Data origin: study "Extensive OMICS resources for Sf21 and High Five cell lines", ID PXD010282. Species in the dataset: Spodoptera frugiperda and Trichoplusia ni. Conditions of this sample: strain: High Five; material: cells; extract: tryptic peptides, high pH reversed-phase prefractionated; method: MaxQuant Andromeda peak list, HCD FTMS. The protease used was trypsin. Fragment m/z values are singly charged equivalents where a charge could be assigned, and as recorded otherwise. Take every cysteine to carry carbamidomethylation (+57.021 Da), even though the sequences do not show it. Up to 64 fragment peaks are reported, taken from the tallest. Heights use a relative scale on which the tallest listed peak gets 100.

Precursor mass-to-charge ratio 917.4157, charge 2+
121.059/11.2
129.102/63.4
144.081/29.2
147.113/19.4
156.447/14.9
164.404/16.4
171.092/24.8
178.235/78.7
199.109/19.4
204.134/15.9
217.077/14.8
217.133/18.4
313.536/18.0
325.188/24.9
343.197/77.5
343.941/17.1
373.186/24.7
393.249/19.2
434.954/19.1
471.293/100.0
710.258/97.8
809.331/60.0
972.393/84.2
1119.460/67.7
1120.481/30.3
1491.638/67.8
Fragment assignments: y1 +K at 147.113 | y2 +G at 204.134 | y6 at 710.258 | y7 +V at 809.331 | y8 +Y at 972.393 | y9 +F at 1119.460 | y12 +PFQ at 1491.638 | b3 +KVD at 343.197 | y1-H2O at 129.102 | b3-H2O at 325.188 | int. PFQ at 373.186
Match: KVDPFQFYVGCCEGK 0.99
Chemical formula: C82H120N20O24S2
Explained intensity: 58%
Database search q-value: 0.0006
Order not shown by the fragments: K1-D3, P4-Q6, G10-E13